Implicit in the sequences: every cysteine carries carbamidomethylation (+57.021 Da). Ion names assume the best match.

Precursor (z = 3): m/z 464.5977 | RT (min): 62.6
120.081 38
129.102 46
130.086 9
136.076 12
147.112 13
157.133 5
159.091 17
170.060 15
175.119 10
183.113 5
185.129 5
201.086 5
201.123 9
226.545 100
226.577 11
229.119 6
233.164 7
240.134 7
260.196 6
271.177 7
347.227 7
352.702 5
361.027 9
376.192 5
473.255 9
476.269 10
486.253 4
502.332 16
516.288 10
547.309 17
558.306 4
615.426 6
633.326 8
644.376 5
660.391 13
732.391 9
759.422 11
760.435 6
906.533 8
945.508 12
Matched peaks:
immonium F	120.08
y1-H2O	129.10
y1-NH3	130.09
y1	147.11
a2	201.12
b2	229.12
y2	260.20
y3	347.23
y4	476.27
b4	486.25
y5	547.31
b5	633.33
y6	660.39
b6	732.39
y8	906.53
Leading candidate: LDEKFVLAESIK (near certain)
Precursor mass error: +0.4 ppm
Bonds covered: 9 of 11
Protein's organism: Fervidobacterium changbaicum
Order not shown by the fragments: L1-D2, E3-K4

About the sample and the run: Source organism: Fervidobacterium changbaicum. Sample details: strain: CBS-1; genome: CP026721. Cleaved with trypsin. Note that the instrument was Orbitrap Exploris 480.